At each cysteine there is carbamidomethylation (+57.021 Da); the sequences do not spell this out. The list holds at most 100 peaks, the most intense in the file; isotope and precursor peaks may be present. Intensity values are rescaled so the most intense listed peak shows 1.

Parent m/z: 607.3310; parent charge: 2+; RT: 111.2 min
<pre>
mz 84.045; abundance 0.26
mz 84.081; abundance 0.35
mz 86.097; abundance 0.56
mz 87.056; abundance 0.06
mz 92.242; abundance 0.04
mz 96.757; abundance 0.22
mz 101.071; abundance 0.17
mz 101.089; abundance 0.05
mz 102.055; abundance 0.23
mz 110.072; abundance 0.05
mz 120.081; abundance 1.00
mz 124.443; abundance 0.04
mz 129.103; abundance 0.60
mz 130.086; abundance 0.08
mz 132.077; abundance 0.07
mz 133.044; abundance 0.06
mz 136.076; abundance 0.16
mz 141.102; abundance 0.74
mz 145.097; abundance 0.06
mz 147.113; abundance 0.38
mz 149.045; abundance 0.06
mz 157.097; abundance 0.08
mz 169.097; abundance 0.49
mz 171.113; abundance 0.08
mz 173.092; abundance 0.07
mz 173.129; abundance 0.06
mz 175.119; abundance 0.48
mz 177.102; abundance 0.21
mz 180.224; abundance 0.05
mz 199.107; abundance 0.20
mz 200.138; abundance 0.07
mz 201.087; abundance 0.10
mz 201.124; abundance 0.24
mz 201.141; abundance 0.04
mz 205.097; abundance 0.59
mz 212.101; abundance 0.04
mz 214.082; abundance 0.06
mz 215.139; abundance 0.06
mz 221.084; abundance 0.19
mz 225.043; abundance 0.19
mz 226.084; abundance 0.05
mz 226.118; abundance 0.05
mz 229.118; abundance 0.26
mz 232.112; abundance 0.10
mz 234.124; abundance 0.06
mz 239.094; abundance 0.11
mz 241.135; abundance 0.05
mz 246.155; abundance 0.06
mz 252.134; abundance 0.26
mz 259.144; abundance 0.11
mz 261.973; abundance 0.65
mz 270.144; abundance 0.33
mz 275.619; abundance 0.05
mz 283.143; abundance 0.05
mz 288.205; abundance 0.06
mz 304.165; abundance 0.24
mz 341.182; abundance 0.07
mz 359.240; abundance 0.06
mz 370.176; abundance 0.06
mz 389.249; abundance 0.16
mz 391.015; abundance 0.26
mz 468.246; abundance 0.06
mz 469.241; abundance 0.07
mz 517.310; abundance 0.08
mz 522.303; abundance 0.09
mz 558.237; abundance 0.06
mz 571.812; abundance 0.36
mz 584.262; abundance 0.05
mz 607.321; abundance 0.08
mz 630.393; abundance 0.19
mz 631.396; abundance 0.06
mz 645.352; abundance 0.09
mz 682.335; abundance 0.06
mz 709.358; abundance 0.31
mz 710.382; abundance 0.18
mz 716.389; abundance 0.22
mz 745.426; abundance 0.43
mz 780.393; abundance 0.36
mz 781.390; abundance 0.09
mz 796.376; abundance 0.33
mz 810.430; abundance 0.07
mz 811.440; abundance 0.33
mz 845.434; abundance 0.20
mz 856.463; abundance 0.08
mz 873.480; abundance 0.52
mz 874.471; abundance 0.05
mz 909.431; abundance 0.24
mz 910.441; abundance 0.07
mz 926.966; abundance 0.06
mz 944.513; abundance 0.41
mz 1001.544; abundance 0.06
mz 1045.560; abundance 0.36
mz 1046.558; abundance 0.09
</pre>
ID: APTAQDLQTIR
Confidence in the match: 99%
Mods: none
Monoisotopic mass: 1212.6463 Da
Precursor error: +1.0 ppm
Intensity explained: 38%
Backbone bonds with an ion: 10 of 10
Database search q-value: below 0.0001
Neutral mass: 1212.647 Da
Peak annotations:
84.045 → immonium Q-NH3
86.097 → immonium L/I
101.071 → immonium Q
141.102 → a2
169.097 → b2
175.119 → y1
252.134 → b3-H2O
270.144 → b3
288.205 → y2
341.182 → b4
389.249 → y3
469.241 → b5
517.310 → y4
571.812 → y10++
584.262 → b6
630.393 → y5
631.396 → y5 isotope
745.426 → y6
856.463 → y7-NH3
873.480 → y7
909.431 → b9-NH3
910.441 → b9-NH3 isotope
944.513 → y8
1045.560 → y9
1046.558 → y9 isotope

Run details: The sample derives from Trichoplax sp. H2. Sample conditions: material: whole animals. Digestion of the proteins employed trypsin. Precursors were fragmented using HCD; instrument: Q Exactive.